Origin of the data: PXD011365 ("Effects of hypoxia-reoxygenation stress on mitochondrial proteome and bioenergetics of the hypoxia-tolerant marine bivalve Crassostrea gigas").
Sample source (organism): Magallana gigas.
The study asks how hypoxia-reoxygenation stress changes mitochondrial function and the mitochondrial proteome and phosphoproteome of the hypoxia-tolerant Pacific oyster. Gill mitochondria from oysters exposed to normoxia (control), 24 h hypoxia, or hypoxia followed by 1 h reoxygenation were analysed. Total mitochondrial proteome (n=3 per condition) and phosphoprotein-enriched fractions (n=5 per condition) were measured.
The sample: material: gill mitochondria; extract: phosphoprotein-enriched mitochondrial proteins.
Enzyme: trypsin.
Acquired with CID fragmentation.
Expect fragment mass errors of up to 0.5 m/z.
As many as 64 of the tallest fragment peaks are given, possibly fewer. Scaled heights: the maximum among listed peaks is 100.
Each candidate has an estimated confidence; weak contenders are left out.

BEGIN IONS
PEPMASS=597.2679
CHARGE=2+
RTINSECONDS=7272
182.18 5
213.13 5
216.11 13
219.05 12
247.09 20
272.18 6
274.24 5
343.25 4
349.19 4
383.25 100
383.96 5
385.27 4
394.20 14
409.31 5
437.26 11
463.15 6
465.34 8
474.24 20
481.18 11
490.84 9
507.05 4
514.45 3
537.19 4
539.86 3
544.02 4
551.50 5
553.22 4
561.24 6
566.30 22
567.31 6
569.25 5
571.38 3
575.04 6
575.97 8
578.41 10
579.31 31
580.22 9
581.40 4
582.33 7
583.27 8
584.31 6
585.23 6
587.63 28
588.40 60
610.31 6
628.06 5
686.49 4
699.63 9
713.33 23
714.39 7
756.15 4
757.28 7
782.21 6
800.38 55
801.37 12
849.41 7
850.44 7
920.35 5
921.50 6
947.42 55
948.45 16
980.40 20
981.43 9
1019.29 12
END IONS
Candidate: DMFSFEYVR
Confidence in the match: 0.99
Modified residues: none | Calculated monoisotopic mass: 1192.5223 Da | Precursor mass error: -0.9 ppm | Matched intensity: 49% | Bonds covered: 8 of 8 | Neutral mass: 1192.521 Da | Order not fixed by the main ion series: none
Peak identities: [(219.05, "a2"), (247.09, "b2"), (274.24, "y2"), (394.20, "b3"), (437.26, "y3"), (463.15, "b4-H2O"), (474.24, "y7^2"), (481.18, "b4"), (539.86, "y8^2"), (566.30, "y4"), (567.31, "y4 13C"), (588.40, "prec-H2O^2"), (610.31, "b5-H2O"), (713.33, "y5"), (714.39, "y5 13C"), (757.28, "b6"), (800.38, "y6"), (801.37, "y6 13C"), (920.35, "b7"), (947.42, "y7"), (948.45, "y7 13C"), (1019.29, "b8")]